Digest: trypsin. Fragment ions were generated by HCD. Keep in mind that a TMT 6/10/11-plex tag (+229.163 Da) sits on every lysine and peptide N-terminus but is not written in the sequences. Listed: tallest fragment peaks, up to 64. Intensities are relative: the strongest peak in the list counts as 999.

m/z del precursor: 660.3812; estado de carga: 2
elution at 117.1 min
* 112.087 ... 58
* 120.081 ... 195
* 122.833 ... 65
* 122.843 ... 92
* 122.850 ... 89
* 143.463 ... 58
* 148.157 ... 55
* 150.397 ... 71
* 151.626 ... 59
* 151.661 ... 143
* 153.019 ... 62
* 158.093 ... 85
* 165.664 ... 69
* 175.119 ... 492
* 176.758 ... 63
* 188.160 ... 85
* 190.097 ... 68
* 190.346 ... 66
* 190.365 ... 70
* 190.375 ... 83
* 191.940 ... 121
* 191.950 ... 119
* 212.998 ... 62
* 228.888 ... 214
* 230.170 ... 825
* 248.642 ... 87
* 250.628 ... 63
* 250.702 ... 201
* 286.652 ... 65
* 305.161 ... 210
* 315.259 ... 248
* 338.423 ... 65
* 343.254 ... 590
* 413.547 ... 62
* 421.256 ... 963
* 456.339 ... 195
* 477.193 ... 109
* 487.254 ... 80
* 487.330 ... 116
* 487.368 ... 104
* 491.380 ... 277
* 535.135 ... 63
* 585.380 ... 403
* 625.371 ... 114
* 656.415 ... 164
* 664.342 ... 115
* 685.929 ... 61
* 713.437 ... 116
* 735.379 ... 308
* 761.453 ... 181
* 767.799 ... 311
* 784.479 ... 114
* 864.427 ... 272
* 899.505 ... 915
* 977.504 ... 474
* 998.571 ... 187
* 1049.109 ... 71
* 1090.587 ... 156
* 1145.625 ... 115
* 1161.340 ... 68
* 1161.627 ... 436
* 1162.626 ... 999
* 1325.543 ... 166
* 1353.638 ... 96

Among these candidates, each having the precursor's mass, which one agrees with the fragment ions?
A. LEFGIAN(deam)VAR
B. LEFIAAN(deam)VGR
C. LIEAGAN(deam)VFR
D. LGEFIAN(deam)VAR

C, LIEAGAN(deam)VFR. b and y ions matched: 4 for A, 4 for B, 14 for C and 4 for D.

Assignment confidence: high
Peaks accounted for: imm R-17 at 112.087, imm F at 120.081, y1-17 at 158.093, y1 at 175.119, whole tag at 230.170, y2-17 at 305.161, a1 at 315.259, b1 at 343.254, y3 at 421.256, b2 at 456.339, b3 at 585.380, b4 at 656.415, y6 at 664.342, b5 at 713.437, y7 at 735.379, b6 at 784.479, y8 at 864.427, b7 at 899.505, y9 at 977.504, b8 at 998.571